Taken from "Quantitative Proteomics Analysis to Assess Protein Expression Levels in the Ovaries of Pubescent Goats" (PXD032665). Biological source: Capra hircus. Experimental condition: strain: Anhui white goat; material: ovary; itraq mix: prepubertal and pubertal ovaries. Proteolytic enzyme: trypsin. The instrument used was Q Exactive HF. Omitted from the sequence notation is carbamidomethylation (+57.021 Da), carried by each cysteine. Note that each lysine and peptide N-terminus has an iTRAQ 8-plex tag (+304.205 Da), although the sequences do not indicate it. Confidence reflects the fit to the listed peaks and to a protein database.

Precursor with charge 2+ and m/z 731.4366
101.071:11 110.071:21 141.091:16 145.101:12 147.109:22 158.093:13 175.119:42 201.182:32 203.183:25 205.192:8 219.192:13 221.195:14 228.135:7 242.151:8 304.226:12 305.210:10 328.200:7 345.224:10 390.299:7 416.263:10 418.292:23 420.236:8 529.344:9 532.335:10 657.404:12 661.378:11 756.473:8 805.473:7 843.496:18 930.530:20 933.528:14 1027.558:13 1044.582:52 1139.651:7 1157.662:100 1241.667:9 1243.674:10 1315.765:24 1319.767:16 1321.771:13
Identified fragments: 1157.662 -> b9-NH3+, 1044.582 -> y10+, 175.119 -> y1+, 418.292 -> b1+, 930.530 -> y9+, 843.496 -> y8+, 933.528 -> b6+, 158.093 -> y1-NH3+, 1027.558 -> y10-NH3+, 657.404 -> y6+, 101.071 -> immonium Q, 345.224 -> y3+, 305.210 -> whole tag, 416.263 -> y4+, 532.335 -> b2+, 529.344 -> y5+, 756.473 -> y7+, 242.151 -> internal QL, 390.299 -> a1+, 328.200 -> y3-NH3+, 805.473 -> b5+, 228.135 -> internal VQ
Likeliest peptide: LNSSVQLAGLR
Reliability: very strong
Formula: C56[13C]7H112N19[15N]O19
Precursor mass error: -2.1 ppm
Explained intensity: 60%
Backbone bonds with an ion: 9 of 10
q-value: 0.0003
Measured neutral mass: 1460.859 Da